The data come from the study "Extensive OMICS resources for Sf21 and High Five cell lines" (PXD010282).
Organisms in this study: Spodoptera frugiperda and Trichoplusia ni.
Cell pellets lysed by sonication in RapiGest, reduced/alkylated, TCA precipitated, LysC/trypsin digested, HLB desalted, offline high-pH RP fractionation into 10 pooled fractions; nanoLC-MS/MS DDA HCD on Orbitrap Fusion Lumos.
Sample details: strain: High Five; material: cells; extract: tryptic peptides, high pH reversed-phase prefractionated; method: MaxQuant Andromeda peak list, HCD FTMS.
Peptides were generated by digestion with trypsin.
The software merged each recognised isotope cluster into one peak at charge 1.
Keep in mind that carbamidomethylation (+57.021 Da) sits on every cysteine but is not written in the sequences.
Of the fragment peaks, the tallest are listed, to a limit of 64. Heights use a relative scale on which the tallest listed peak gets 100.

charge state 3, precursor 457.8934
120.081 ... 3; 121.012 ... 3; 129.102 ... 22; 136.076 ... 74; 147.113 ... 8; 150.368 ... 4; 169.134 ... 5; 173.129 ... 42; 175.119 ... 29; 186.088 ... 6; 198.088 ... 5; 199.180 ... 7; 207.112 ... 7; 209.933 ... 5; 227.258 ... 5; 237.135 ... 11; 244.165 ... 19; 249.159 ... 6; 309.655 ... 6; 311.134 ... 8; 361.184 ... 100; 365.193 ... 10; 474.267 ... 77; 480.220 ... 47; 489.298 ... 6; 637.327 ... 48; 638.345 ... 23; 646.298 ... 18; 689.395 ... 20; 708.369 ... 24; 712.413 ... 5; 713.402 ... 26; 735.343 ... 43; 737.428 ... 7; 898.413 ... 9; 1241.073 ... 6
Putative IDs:
1. VHQDPSAYLGER, near certain
Chemical formula: C59H90N18O20 | Calculated monoisotopic mass: 1370.6579 Da | Error: +0.4 ppm | Explained intensity: 66% | Bond coverage: 8 of 11 | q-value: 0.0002 | Source protein: CCR4-NOT transcription complex subunit 1 (LOC113504324, A0A7E5WNX7) | Location: 1826-1837 | Measured neutral mass: 1370.658 Da | Residues the ladder does not order: V1-H2, P5-S6, G10-E11
Labelled peaks: 136.076 = immonium Y, 175.119 = y1, 237.135 = b2, 361.184 = y3, 365.193 = b3, 474.267 = y4, 480.220 = b4, 637.327 = y5, 646.298 = b6-H2O, 708.369 = y6, 735.343 = b7, 898.413 = b8